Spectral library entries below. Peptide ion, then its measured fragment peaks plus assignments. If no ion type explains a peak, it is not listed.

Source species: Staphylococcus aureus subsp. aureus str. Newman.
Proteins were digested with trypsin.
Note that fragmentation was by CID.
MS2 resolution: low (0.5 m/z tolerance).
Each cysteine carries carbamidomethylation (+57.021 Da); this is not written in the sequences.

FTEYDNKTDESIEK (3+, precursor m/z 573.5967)
221.14,37 a2
249.13,61 b2
411.33,26 y7++
532.44,216 y9++
541.48,24 b4
590.08,56 y10++
605.44,20 y5
638.36,33 b5-H2O
656.32,38 b5
671.56,250 y11++
720.53,33 y6
727.14,165 y12-H2O++
736.07,1000 y12++
786.58,326 y13++
821.59,44 y7
Probability: 99%

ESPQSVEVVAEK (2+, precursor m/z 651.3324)
347.32,57 y3
424.28,25 b4-H2O
446.40,52 y4
543.36,1000 y10++
545.40,72 y5
628.34,37 b6
642.15,124 precursor-H2O++
674.46,369 y6
739.51,33 b7-H2O
773.60,64 y7
838.46,55 b8-H2O
860.59,149 y8
937.59,50 b9-H2O
955.62,18 b9
1008.66,17 b10-H2O
1085.73,30 y10
Probability: 99%

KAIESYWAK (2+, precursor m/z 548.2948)
404.30,54 y3
424.39,57 b4-H2O
512.43,56 b5-NH3
529.61,143 b5
539.10,733 precursor-H2O++
567.40,54 y4
654.45,283 y5
655.47,42 y5 13C
692.51,54 b6
783.50,318 y6
878.58,108 b7
896.58,607 y7
949.63,238 b8
967.63,1000 y8
968.56,42 y8 13C
Probability: 99%

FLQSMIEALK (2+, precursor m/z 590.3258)
233.13,183 a2
261.21,180 b2
331.20,81 y3
361.31,17 a3
389.26,157 b3
443.26,25 y4-NH3
451.28,353 y8-H2O++
458.38,23 b4-H2O
460.27,430 y4
461.21,25 y4 13C
516.90,97 y9++
573.37,419 y5
581.19,381 precursor-H2O++
607.34,45 b5
702.54,22 b6-H2O
704.49,175 y6
720.48,73 b6
773.52,28 y7-H2O
791.51,795 y7
792.46,33 y7 13C
849.57,23 b7
919.55,1000 y8
920.51,46 b8
1033.74,92 b9
Probability: 99%

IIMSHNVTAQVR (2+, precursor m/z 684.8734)
227.15,69 b2
462.75,285 y8++
473.39,310 y4
497.46,74 y9-H2O++
506.42,326 y9++
563.05,184 y10-H2O++
571.86,1000 y10++
574.36,445 y5
575.33,91 y5 13C
582.42,63 b5
628.45,244 y11++
656.39,76 y6-NH3
673.44,302 y6
675.78,626 precursor-H2O++
696.39,74 b6
787.49,676 y7
788.51,124 y7 13C
795.49,177 b7
924.58,327 y8
1011.66,318 y9
1012.64,89 y9 13C
1095.68,63 b10
1142.68,338 y10
1143.69,89 y10 13C
Probability: 99%